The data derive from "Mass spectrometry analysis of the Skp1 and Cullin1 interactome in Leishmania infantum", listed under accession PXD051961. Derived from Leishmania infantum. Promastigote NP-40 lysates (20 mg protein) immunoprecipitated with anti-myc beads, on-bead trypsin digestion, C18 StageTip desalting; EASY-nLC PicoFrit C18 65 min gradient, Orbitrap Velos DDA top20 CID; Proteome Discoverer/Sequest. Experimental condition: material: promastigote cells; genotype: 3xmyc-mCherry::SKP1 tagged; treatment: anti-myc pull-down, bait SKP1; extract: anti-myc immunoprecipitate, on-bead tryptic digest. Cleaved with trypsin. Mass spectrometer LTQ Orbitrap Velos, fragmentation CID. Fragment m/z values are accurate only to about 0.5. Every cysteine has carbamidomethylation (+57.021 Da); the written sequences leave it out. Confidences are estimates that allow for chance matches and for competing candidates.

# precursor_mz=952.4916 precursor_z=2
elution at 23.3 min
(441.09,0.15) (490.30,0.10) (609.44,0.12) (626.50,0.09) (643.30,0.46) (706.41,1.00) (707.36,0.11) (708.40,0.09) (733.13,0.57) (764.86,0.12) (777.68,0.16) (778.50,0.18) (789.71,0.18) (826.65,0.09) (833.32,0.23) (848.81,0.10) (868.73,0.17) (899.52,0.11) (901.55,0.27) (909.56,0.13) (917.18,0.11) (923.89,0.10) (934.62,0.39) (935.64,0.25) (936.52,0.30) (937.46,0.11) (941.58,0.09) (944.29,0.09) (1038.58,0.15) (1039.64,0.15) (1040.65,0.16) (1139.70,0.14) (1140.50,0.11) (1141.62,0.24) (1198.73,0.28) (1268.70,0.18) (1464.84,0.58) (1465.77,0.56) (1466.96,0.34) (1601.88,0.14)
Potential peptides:
1. APASLPVETGGFAPPAHER [confident, 99%]
Mods: none
Error: +5.2 ppm
Cleavages seen: 11 of 18
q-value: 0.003
Precursor neutral mass: 1902.969 Da
Order not shown by the fragments: P6-V7, G10-F12, P15-R19
Peaks accounted for: y5 = 609.44; y6 = 706.41; y6 M+1 = 707.36; y14²⁺ = 733.13; y7 = 777.68; y15²⁺ = 789.71; y16²⁺ = 833.32; y17²⁺ = 868.73; y18²⁺ = 917.18; y10 = 1038.58; y11 = 1139.70; b13 = 1198.73; y12 = 1268.70; y14 = 1464.84; y14 M+1 = 1465.77